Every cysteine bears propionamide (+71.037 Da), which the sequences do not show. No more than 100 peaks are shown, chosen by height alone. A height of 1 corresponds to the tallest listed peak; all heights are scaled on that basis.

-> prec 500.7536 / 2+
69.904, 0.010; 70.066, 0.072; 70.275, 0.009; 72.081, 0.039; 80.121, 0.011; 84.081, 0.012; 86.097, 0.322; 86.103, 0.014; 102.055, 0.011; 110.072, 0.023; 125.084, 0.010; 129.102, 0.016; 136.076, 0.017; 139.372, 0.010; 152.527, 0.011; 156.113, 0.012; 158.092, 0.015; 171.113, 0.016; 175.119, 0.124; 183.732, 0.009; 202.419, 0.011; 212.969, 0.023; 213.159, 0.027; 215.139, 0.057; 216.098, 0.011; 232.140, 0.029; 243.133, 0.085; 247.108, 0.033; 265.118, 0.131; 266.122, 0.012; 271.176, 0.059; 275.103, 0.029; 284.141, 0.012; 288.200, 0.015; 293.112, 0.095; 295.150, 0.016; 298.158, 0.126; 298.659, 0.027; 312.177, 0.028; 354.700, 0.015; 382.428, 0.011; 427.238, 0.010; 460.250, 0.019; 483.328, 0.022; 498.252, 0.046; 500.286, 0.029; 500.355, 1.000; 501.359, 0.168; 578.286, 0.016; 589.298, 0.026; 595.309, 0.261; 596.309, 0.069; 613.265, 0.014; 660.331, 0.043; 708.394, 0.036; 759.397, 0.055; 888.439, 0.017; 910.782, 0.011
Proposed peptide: EYLPWHR (prob. 0.99)
Mods: none; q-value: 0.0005; Precursor neutral mass: 999.493 Da
Fragment annotation:
  86.097 Imm-L/I
  595.309 y4
  265.118 a2
  298.158 y4 2+
  175.119 y1
  293.112 b2
  70.066 Imm-P
  596.309 y4 13C
  498.252 y3
  708.394 y5
  275.103 b2-H2O
  312.177 y2
  298.659 y4 2+ 13C
  110.072 Imm-H
  136.076 Imm-Y
  578.286 y4-NH3
  295.150 y2-NH3
  354.700 y5 2+
  158.092 y1-NH3
  266.122 a2 13C
  284.141 internal PW
  102.055 a1
Likely also present: IEVAELDGR/2 at m/z 501.27, with y2 232.140, b2 243.133, y4 460.250, y6 660.331, y7 759.397, y8 888.439

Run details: The material is from Bos taurus. Sample details: strain: German Holstein; material: kidney cortex and medulla; medium: total mixed ration, 15% crude protein. Digestion enzyme: trypsin. Note that the instrument was Q Exactive HF.